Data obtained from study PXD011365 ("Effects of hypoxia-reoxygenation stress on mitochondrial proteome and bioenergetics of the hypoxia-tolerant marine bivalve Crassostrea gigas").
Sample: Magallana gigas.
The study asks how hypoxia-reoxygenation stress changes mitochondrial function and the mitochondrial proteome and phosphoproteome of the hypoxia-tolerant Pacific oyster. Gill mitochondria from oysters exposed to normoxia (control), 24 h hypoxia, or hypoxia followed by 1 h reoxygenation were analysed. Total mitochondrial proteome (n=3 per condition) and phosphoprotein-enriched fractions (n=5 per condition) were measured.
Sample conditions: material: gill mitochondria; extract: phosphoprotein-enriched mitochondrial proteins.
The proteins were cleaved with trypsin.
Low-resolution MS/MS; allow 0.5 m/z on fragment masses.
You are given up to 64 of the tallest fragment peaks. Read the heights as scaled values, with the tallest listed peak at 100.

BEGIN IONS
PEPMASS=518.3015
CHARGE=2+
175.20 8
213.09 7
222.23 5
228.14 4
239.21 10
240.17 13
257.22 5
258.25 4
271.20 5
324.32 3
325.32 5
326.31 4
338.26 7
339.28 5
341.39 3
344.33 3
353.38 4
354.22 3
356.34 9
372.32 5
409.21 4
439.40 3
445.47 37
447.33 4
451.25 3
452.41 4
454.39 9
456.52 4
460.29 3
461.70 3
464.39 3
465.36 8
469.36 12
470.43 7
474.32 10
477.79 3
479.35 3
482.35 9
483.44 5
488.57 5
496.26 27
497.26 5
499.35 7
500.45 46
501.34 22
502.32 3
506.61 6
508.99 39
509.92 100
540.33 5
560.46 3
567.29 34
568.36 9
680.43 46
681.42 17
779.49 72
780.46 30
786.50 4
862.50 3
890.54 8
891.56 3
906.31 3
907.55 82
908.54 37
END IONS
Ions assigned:
y1+ +R: 175.20
y3+ +AY: 409.21
y4+ +S: 496.26
y5+ +A: 567.29
y6+ +I: 680.43
y7+ +V: 779.49
y8+ +Q: 907.55
y8++: 454.39
b2+ +KQ: 257.22
b3+ +V: 356.34
b4+ +I: 469.36
b5+ +A: 540.33
y4-NH3+: 479.35
y8-NH3+: 890.54
b2-H2O+: 239.21
b2-NH3+: 240.17
b4-H2O+: 451.25
b4-NH3+: 452.41
parent-H2O++: 508.99
y4+ isotope: 497.26
y5+ isotope: 568.36
y7+ isotope: 780.46
y8-NH3+ isotope: 891.56
y8+ isotope: 908.54
Leading candidate: KQVIASAYR 0.99
Modifications: none; Monoisotopic mass: 1034.5873 Da; Matched intensity: 55%; Cleavages seen: 7 of 8; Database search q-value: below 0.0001; From protein: 14-3-3 protein zeta (CGI_10014966, K1P9N7); Position in protein: 77-85; Protein's organism: Magallana gigas; Precursor neutral mass: 1034.588 Da; Order taken from the database: A7-Y8